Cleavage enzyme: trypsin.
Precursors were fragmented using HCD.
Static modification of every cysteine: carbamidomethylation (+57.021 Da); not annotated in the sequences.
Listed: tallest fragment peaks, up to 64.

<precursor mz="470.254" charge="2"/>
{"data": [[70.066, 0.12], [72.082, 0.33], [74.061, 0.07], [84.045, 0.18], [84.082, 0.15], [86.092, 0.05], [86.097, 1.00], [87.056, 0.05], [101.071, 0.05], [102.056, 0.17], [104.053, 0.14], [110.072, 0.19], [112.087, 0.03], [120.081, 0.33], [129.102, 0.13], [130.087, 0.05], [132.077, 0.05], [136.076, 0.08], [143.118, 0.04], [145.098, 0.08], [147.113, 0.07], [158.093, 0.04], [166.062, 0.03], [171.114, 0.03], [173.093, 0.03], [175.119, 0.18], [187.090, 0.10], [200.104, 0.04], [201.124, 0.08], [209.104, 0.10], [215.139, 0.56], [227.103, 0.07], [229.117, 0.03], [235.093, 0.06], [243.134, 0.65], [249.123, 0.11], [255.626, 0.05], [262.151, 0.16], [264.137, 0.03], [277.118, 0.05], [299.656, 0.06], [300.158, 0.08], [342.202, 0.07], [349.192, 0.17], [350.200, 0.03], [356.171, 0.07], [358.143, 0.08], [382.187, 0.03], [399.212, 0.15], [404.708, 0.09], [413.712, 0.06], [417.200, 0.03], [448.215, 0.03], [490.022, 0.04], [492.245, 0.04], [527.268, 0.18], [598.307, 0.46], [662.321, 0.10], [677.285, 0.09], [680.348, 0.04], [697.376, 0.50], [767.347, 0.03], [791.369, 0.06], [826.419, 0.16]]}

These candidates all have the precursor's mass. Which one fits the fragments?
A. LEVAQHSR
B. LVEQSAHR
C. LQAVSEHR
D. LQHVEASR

Choice A, LEVAQHSR.

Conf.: very high, 99%
Annotated peaks:
* 175.119 = y1
* 262.151 = y2
* 399.212 = y3
* 527.268 = y4
* 264.137 = y4^2+
* 598.307 = y5
* 299.656 = y5^2+
* 697.376 = y6
* 349.192 = y6^2+
* 826.419 = y7
* 413.712 = y7^2+
* 243.134 = b2
* 342.202 = b3
* 158.093 = y1-NH3
* 382.187 = y3-NH3
* 255.626 = y4-NH3^2+
* 680.348 = y6-NH3
* 404.708 = y7-H2O^2+
* 215.139 = a2
* 143.118 = int VA-CO
* 171.114 = int VA
* 200.104 = int AQ
* 201.124 = int EV-CO
* 229.117 = int EV
* 300.158 = int EVA
* 72.082 = immonium V
* 84.045 = immonium E-H2O
* 86.097 = immonium L/I
* 101.071 = immonium Q
* 102.056 = immonium E
* 110.072 = immonium H
* 112.087 = immonium R-NH3